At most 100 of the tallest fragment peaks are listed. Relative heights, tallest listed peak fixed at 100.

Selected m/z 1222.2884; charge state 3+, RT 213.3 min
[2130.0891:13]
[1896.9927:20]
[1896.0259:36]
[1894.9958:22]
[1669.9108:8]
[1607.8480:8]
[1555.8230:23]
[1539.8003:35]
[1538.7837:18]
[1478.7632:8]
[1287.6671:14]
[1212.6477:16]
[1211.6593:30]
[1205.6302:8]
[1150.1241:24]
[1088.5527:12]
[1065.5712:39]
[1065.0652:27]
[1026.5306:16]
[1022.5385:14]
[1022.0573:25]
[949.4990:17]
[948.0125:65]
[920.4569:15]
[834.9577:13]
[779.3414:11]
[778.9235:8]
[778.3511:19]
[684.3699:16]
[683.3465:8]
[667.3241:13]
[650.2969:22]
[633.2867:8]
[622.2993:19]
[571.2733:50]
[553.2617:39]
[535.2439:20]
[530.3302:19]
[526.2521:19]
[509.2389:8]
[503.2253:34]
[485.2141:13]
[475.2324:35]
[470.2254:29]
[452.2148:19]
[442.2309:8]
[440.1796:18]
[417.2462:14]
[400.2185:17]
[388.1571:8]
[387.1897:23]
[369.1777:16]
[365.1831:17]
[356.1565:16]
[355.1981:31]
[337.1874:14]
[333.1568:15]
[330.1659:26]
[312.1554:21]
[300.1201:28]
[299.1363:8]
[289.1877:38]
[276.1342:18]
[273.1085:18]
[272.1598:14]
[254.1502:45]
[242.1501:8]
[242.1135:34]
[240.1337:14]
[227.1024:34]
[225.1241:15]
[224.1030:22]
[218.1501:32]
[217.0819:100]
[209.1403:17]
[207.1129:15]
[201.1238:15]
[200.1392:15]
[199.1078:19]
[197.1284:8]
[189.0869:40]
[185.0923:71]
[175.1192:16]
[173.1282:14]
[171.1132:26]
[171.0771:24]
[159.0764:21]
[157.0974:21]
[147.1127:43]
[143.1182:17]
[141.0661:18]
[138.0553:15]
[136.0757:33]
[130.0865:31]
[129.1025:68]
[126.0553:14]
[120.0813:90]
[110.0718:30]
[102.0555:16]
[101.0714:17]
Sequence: SELGTTPSGGGFFQGISFPEISTRPPLGSTELQAAK
P(correct): 90%
Alternatives: n/a
Molecular formula: C163H254N42O54
Calculated monoisotopic mass: 3663.8421 Da
Mass error: +0.4 ppm
Share of listed intensity explained: 52%
Cleavages seen: 16 of 35
From protein: Lamina-associated polypeptide 2, isoform alpha (TMPO, P42166)
Protein positions: 207-242
Protein's organism: Homo sapiens
Identified fragments:
| m/z | ion |
|---|---|
| 101.0714 | imm Q |
| 102.0555 | imm E |
| 120.0813 | imm F |
| 129.1025 | y1-H2O |
| 130.0865 | y1-NH3 |
| 147.1127 | y1 |
| 189.0869 | a2 |
| 200.1392 | y2-H2O |
| 201.1238 | y2-NH3 |
| 217.0819 | b2 |
| 218.1501 | y2 |
| 224.1030 | int(PSG-H2O) |
| 242.1135 | int(PSG) |
| 272.1598 | y3-NH3 |
| 289.1877 | y3 |
| 299.1363 | int(PSGG) |
| 312.1554 | b3-H2O |
| 330.1659 | b3 |
| 333.1568 | int(FQG) |
| 355.1981 | int(PLGS) |
| 356.1565 | int(PSGGG) |
| 369.1777 | b4-H2O |
| 387.1897 | b4 |
| 400.2185 | y4-NH3 |
| 417.2462 | y4 |
| 442.2309 | int(ELQA) |
| 470.2254 | b5-H2O |
| 503.2253 | int(PSGGGF) |
| 530.3302 | y5 |
| 571.2733 | b6-H2O |
| 684.3699 | int(PEISTR) |
| 834.9577 | y16++ |
| 948.0125 | y18++ |
| 1065.0652 | y20++ |
| 1065.5712 | y20++ iso1 |
| 1150.1241 | y22++ |
| 1205.6302 | y23-NH3++ |
| 1211.6593 | y12 |
| 1287.6671 | y24++ |
| 1538.7837 | y30++ |
| 1555.8230 | y15 |
| 1894.9958 | y18 |

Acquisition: The biological material was derived from Homo sapiens. For these spectra the fragmentation method was HCD.